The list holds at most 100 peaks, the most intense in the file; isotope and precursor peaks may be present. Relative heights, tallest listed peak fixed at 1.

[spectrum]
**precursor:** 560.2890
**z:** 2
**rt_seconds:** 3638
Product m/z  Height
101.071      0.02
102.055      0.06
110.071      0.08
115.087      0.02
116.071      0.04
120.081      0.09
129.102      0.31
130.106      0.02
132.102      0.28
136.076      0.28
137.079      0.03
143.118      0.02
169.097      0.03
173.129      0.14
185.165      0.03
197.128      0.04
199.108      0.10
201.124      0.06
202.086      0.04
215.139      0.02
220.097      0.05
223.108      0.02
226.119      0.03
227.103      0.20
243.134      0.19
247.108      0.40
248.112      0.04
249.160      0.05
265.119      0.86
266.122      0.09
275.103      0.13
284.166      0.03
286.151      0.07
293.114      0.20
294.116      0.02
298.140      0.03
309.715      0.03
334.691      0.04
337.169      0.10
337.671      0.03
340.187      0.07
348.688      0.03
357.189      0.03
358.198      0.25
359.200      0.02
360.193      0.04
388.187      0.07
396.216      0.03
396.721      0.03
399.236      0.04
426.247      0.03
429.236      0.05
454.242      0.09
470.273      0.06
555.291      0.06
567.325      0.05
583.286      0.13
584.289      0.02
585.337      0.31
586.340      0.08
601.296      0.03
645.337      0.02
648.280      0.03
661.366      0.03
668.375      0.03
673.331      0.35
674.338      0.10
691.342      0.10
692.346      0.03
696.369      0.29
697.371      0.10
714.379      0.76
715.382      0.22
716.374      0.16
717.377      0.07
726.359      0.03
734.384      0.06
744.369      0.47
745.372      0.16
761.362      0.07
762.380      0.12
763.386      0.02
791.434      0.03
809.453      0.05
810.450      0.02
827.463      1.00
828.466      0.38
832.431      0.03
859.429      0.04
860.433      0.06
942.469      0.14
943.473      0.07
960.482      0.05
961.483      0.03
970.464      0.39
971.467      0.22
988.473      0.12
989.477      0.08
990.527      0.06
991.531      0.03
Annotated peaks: 102.055 -> a1; 132.102 -> y1; 136.076 -> Imm-Y; 137.079 -> Imm-Y iso1; 169.097 -> internal-AP; 199.108 -> internal-PE-CO; 227.103 -> internal-PE; 243.134 -> y2-H2O; 265.119 -> a2; 266.122 -> a2 iso1; 275.103 -> b2-H2O; 284.166 -> y5-H2O++; 286.151 -> internal-ER; 293.114 -> b2; 294.116 -> b2 iso1; 298.140 -> internal-APE; 337.169 -> b5-H2O++; 337.671 -> b5-H2O++ iso1; 340.187 -> y3-H2O; 348.688 -> y6-H2O++; 357.189 -> internal-ERA; 358.198 -> y3; 359.200 -> y3 iso1; 388.187 -> b3-H2O; 399.236 -> internal-LER; 429.236 -> y4; 454.242 -> internal-ERAP; 470.273 -> internal-LERA; 567.325 -> y5-H2O; 585.337 -> y5; 586.340 -> y5 iso1; 673.331 -> b5-H2O; 674.338 -> b5-H2O iso1; 691.342 -> b5; 692.346 -> b5 iso1; 696.369 -> y6-H2O; 697.371 -> y6-H2O iso1; 714.379 -> y6; 715.382 -> y6 iso1; 734.384 -> a6; 744.369 -> b6-H2O; 745.372 -> b6-H2O iso1; 762.380 -> b6; 763.386 -> b6 iso1; 809.453 -> y7-H2O; 810.450 -> y7-H2O iso1; 827.463 -> y7; 828.466 -> y7 iso1; 859.429 -> b7; 960.482 -> a8; 961.483 -> a8 iso1; 970.464 -> b8-H2O; 971.467 -> b8-H2O iso1; 988.473 -> b8; 989.477 -> b8 iso1; 990.527 -> y8; 991.531 -> y8 iso1
Leading candidate: EYLERAPEL
Match probability: 0.99
Chemical formula: C50H78N12O17
Calculated mass: 1118.5608 Da
Error: +2.4 ppm
Matched intensity: 77%
Cleavages seen: 8 of 8
Protein: 5'-3' exoribonuclease 1 (XRN1, Q8IZH2)
Protein positions: 989-997
Protein's organism: Homo sapiens
Precursor neutral mass: 1118.563 Da
Residues whose order the peaks leave open: none

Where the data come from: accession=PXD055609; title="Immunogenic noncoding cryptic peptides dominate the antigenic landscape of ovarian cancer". Derived from Homo sapiens. The sample: clinical group: metastatic ovarian cancer; extract: HLA class I immunopeptidome. There was no protease digestion in this experiment. Acquisition: HCD on Orbitrap Eclipse.